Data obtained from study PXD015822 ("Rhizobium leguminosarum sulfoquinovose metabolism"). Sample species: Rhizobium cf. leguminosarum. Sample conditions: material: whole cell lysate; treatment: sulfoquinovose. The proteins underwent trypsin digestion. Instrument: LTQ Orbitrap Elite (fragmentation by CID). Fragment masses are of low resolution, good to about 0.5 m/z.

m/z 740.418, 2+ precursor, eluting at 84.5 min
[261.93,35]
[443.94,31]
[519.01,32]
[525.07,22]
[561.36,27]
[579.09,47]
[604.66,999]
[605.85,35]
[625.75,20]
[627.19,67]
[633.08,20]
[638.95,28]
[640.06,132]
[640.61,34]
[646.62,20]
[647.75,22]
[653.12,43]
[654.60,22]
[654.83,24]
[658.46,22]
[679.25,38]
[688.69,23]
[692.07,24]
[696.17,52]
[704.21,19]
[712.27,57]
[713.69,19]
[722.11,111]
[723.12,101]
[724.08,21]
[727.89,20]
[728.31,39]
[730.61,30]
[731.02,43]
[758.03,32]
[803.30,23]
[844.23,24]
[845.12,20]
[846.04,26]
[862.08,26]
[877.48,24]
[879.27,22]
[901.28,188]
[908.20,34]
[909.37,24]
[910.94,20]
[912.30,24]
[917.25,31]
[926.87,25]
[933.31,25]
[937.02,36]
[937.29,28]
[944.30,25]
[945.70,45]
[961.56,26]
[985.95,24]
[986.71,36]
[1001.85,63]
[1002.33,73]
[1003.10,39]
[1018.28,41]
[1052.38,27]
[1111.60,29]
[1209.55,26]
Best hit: LSAPPIPSVVAWSR [confident]
PTMs: none; Monoisotopic mass: 1478.8245 Da; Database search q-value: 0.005; Observed mass: 1478.821 Da
Peak annotations:
[261.93,35] "y2"
[443.94,31] "unassigned"
[519.01,32] "y4"
[525.07,22] "unassigned"
[561.36,27] "unassigned"
[579.09,47] "b6"
[604.66,999] "y11++"
[605.85,35] "unassigned"
[625.75,20] "unassigned"
[627.19,67] "unassigned"
[633.08,20] "unassigned"
[638.95,28] "unassigned"
[640.06,132] "y12++"
[640.61,34] "unassigned"
[646.62,20] "unassigned"
[647.75,22] "unassigned"
[653.12,43] "unassigned"
[654.60,22] "unassigned"
[654.83,24] "unassigned"
[658.46,22] "unassigned"
[679.25,38] "unassigned"
[688.69,23] "unassigned"
[692.07,24] "unassigned"
[696.17,52] "unassigned"
[704.21,19] "unassigned"
[712.27,57] "unassigned"
[713.69,19] "unassigned"
[722.11,111] "unassigned"
[723.12,101] "unassigned"
[724.08,21] "unassigned"
[727.89,20] "unassigned"
[728.31,39] "unassigned"
[730.61,30] "unassigned"
[731.02,43] "unassigned"
[758.03,32] "unassigned"
[803.30,23] "unassigned"
[844.23,24] "b9-H2O"
[845.12,20] "unassigned"
[846.04,26] "unassigned"
[862.08,26] "unassigned"
[877.48,24] "unassigned"
[879.27,22] "unassigned"
[901.28,188] "y8"
[908.20,34] "unassigned"
[909.37,24] "unassigned"
[910.94,20] "unassigned"
[912.30,24] "unassigned"
[917.25,31] "unassigned"
[926.87,25] "unassigned"
[933.31,25] "unassigned"
[937.02,36] "unassigned"
[937.29,28] "unassigned"
[944.30,25] "unassigned"
[945.70,45] "unassigned"
[961.56,26] "b10"
[985.95,24] "unassigned"
[986.71,36] "unassigned"
[1001.85,63] "unassigned"
[1002.33,73] "unassigned"
[1003.10,39] "unassigned"
[1018.28,41] "unassigned"
[1052.38,27] "unassigned"
[1111.60,29] "y10"
[1209.55,26] "unassigned"